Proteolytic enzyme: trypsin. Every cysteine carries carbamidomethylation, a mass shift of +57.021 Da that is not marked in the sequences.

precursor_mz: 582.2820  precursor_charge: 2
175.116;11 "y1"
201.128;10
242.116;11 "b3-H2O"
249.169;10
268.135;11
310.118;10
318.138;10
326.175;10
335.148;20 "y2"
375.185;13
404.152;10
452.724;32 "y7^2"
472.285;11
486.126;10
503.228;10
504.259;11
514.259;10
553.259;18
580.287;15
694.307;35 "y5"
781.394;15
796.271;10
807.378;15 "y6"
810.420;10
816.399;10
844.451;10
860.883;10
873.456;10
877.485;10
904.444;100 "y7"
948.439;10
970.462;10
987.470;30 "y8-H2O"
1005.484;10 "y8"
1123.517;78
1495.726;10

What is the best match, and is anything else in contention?
ASTPIDMLCR
Probability: 0.99
Also possible: -

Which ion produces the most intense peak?
m/z 904.444 corresponds to y7, i.e. the last 7 residues (PIDMLCR), charge 1+.

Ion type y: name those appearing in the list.
y1, y2, y5, y6, y7 and y8.

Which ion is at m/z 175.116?
The ion observed at m/z 175.116 is y1. It represents the last residue (R), charge 1+.

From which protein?
Protein kinase domain-containing protein (FHB240107_LOCUS13555, A0ABC9HJ34), residues 253 to 262; the same sequence is also encoded elsewhere (other genes: 1).